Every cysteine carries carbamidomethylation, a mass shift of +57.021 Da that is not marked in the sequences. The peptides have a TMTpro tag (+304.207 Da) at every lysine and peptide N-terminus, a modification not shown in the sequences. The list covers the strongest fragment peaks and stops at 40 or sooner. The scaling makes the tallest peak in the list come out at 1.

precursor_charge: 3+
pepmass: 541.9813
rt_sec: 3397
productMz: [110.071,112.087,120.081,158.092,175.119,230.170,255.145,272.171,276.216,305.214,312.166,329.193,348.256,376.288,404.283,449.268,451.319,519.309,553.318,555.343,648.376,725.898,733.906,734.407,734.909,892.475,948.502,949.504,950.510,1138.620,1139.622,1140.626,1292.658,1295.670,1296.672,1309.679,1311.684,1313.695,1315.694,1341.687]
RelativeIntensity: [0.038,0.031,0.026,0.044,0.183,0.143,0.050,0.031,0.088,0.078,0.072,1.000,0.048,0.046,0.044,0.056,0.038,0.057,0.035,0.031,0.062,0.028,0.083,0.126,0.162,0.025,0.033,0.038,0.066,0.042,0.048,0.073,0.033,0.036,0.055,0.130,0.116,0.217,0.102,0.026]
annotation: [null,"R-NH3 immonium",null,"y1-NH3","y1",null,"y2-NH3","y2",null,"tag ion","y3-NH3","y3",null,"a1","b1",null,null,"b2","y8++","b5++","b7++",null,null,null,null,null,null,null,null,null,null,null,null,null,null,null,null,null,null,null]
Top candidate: VDKSAADGPR
Estimated probability: 0.99
PTMs: only the fixed ones
Calculated monoisotopic mass: 1622.9237 Da
Error: -1.0 ppm
Intensity explained: 48%
Cleavages seen: 6 of 9
Protein match: Phenylalanine--tRNA ligase alpha subunit (FARSA, Q9Y285)

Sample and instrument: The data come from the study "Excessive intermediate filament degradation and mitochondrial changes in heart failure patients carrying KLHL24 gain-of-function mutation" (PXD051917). Species: Homo sapiens. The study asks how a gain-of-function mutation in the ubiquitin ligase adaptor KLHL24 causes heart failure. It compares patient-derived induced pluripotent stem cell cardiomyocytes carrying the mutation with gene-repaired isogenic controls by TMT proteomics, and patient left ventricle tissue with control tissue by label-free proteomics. Proteins were digested with trypsin. MS/MS on Orbitrap Exploris 480, fragmentation by HCD.